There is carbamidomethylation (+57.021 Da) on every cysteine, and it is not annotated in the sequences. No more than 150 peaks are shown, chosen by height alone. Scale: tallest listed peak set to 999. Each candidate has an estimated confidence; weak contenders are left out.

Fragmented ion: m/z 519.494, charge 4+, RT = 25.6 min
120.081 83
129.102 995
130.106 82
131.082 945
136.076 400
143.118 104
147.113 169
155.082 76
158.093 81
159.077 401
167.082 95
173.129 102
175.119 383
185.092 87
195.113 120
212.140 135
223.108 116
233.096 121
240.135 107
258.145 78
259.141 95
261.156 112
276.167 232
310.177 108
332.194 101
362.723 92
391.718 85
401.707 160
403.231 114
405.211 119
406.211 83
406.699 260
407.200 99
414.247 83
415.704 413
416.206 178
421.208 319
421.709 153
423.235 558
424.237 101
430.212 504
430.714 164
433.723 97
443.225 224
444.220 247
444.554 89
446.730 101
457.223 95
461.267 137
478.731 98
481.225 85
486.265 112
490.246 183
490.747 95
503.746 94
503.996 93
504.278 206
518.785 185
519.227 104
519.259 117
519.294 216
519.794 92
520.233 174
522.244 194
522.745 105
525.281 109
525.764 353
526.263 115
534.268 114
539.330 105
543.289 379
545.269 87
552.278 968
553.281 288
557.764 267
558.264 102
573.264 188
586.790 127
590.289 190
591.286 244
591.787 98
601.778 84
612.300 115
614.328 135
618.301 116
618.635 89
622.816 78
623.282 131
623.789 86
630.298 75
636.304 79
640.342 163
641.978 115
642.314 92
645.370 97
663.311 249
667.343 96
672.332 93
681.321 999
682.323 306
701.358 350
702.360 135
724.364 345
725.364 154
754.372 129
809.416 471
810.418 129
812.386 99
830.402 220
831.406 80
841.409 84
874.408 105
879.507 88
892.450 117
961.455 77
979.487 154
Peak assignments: imm. F at 120.081 | a2 at 131.082 | y1-NH3 at 158.093 | b2 at 159.077 | y1 at 175.119 | internal-EK-H2O at 240.135 | internal-EK at 258.145 | y2-NH3 at 259.141 | y2 at 276.167 | y6 2+ at 405.211 | b7-H2O 2+ at 406.699 | b7-H2O 2+ isotope at 407.200 | internal-REK at 414.247 | b7 2+ at 415.704 | b7 2+ isotope at 416.206 | y3 at 423.235 | y3 isotope at 424.237 | b4 at 444.220 | y7-CH4SO 2+ at 446.730 | y7 2+ at 478.731 | b8 2+ at 481.225 | y8-CH4SO 2+ at 490.246 | y8-CH4SO 2+ isotope at 490.747 | y8 2+ at 522.244 | y8 2+ isotope at 522.745 | y9-CH4SO 2+ at 525.764 | y9-CH4SO 2+ isotope at 526.263 | y4-H2O at 534.268 | internal-EREK at 543.289 | a5 at 545.269 | y4 at 552.278 | y4 isotope at 553.281 | y9 2+ at 557.764 | y9 2+ isotope at 558.264 | b5 at 573.264 | y10-CH4SO 2+ at 591.286 | y10-CH4SO 2+ isotope at 591.787 | y10 2+ at 623.282 | y10 2+ isotope at 623.789 | y16 3+ at 663.311 | y5 at 681.321 | y5 isotope at 682.323 | b6 at 701.358 | b6 isotope at 702.360 | y6 at 809.416 | y6 isotope at 810.418 | b7-H2O at 812.386 | b7 at 830.402 | b7 isotope at 831.406 | y7-CH4SO at 892.450 | y8-CH4SO at 979.487
First choice: SAEREKEMASM[Oxidation]KEEFTR
Posterior probability: 0.99
Not ruled out: -
Mods: oxidation on M11
Calculated monoisotopic mass: 2073.9459 Da
Matched intensity: 56%
Backbone bonds with an ion: 15 of 16
Organism: Homo sapiens
Measured neutral mass: 2073.947 Da
Residues the ladder does not order: E3-R4

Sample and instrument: The biological material was derived from Homo sapiens. Recorded for this sample: clinical group: histologically normal; time: fetal; material: heart; extract: basic reversed-phase peptide fractionation; method: basic reversed-phase fractionation, LTQ Orbitrap Elite; fraction: 06. Digestion was done with trypsin. Fragmentation method: HCD.